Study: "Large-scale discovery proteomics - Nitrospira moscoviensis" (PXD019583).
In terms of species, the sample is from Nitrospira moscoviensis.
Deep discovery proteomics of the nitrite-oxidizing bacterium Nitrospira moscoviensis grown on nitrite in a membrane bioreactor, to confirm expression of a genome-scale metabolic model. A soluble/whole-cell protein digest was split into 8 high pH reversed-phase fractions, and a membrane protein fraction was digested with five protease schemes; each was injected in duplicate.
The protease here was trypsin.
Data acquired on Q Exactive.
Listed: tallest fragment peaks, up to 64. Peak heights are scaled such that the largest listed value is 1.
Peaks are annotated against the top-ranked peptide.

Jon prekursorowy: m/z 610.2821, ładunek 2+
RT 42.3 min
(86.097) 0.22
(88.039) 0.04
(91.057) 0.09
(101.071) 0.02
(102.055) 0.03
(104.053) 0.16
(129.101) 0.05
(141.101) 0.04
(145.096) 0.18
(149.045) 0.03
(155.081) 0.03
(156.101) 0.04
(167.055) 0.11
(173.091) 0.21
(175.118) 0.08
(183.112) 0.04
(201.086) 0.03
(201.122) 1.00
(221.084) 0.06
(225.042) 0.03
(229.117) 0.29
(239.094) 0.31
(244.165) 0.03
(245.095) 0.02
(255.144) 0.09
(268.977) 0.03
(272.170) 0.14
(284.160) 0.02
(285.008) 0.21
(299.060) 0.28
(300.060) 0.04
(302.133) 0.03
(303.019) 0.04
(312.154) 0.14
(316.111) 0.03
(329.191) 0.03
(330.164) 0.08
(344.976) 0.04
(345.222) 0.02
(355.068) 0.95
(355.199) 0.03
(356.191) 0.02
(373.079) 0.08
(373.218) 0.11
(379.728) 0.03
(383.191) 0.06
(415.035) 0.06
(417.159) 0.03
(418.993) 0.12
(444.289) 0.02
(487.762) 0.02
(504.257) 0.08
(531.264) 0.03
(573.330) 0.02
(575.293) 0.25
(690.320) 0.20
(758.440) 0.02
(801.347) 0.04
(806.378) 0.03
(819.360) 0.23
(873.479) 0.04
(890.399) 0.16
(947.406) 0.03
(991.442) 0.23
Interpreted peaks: y1 +R = 175.118; y2 +P = 272.170; y3 +T = 373.218; y4 +M = 504.257; y5 +A = 575.293; y6 +D = 690.320; y7 +E = 819.360; y8 +A = 890.399; y9 +T = 991.442; b2 +DI = 229.117; b3 +T = 330.164; y2-NH3 = 255.144; y3-NH3 = 356.191; y7-H2O = 801.347; b3-H2O = 312.154; b4-H2O = 383.191; a1 = 88.039; a2 = 201.122; TA-CO internal = 145.096; TA-H2O internal = 155.081; TA internal = 173.091; AE internal = 201.086; TAE internal = 302.133; AED internal = 316.111; TAED internal = 417.159; immonium L/I = 86.097; immonium E = 102.055; immonium M = 104.053
Rank 1: DITAEDAMTPR
Confidence: firm, 99%
Modifications: none
Elemental formula: C49H82N14O20S
Calculated monoisotopic mass: 1218.5551 Da
Explained intensity: 58%
Backbone bonds with an ion: 9 of 10
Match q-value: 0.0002
Order not shown by the fragments: D1-I2